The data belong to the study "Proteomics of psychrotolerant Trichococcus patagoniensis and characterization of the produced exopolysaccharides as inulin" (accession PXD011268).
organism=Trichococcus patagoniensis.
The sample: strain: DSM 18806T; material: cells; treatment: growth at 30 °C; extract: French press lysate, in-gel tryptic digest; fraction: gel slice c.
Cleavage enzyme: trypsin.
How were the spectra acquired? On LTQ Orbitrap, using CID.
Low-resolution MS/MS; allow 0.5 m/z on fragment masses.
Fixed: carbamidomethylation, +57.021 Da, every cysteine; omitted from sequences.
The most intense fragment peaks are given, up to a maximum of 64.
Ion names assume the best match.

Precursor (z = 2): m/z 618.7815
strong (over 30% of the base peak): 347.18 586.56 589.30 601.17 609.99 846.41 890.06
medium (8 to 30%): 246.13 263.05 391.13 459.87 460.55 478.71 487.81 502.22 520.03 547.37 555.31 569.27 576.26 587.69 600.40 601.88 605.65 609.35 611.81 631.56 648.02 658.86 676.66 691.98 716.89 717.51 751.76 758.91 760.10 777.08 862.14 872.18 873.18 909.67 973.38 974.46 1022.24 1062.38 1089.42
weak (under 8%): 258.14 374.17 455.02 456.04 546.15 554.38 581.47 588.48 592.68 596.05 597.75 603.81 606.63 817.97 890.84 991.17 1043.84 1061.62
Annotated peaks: [(246.13, "y2 +AR"), (347.18, "y3 +T"), (589.30, "y5 +EL"), (717.51, "y6 +Q"), (846.41, "y7 +E"), (974.46, "y8 +Q"), (487.81, "y8^2"), (1089.42, "y9 +D"), (263.05, "b2 +M[Oxidation]D"), (391.13, "b3 +Q"), (520.03, "b4 +E"), (648.02, "b5 +Q"), (777.08, "b6 +E"), (890.06, "b7 +L"), (1062.38, "b9 +TA"), (374.17, "b3-NH3"), (502.22, "b4-H2O"), (872.18, "b7-H2O"), (973.38, "b8-H2O"), (609.99, "precursor-H2O^2"), (873.18, "b7-H2O M+1")]
Call: M[Oxidation]DQEQELTAR
Certainty: 99%
Molecular formula: C48H81N15O21S | Calculated monoisotopic mass: 1235.5452 Da | Precursor error: +2.6 ppm | Share of listed intensity explained: 50% | Backbone bonds with an ion: 9 of 9 | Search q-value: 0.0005 | Observed mass: 1235.548 Da | Order not shown by the fragments: none